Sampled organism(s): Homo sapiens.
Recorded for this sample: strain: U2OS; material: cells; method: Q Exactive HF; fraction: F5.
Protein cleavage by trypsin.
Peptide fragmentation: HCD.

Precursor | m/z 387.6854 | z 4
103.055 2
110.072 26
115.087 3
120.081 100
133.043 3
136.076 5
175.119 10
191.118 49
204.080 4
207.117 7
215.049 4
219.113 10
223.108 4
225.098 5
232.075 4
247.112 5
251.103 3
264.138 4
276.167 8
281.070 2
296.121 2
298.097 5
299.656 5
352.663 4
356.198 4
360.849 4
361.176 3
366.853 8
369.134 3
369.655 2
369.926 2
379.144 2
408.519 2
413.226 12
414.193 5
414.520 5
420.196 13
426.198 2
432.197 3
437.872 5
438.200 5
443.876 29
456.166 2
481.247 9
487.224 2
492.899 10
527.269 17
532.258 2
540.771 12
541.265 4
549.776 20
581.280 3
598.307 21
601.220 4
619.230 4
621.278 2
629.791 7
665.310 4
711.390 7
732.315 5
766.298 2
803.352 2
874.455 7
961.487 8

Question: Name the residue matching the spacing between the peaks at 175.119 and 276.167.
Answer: A gap of 101.048 fits threonine (T), residue mass 101.048.

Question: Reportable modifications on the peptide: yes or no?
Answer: Yes, namely carbamidomethylation on C4.

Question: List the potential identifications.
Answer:
#1 AFAC(+57.02)HSYLANHTR [99%]

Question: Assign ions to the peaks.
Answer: 120.081 is F immonium; 191.118 is a2; 443.876 is y11(3+); 110.072 is H immonium; 598.307 is y5; 549.776 is y9(2+); 527.269 is y4; 420.196 is y10(3+); 413.226 is y3; 540.771 is y9-H2O(2+); 492.899 is y12(3+); 219.113 is b2; 175.119 is y1; 481.247 is y8(2+); 276.167 is y2; 366.853 is y9(3+); 961.487 is y8; 207.117 is y3(2+); 711.390 is y6; 629.791 is y10(2+); 874.455 is y7; 299.656 is y5(2+); 225.098 is internal HS; 136.076 is Y immonium; 298.097 is internal C(+57.02)H; 232.075 is internal AC(+57.02); 541.265 is y9-NH3(2+); 665.310 is y11(2+); 264.138 is y4(2+); 223.108 is internal SY-CO; 356.198 is y6(2+); 204.080 is internal AC(+57.02)-CO; 369.134 is internal AC(+57.02)H; 581.280 is y5-NH3; 133.043 is C(cam) immonium; 251.103 is internal SY; 621.278 is y10-NH3(2+); 369.926 is y12(4+); 456.166 is internal AC(+57.02)HS; 379.144 is internal FAC(+57.02)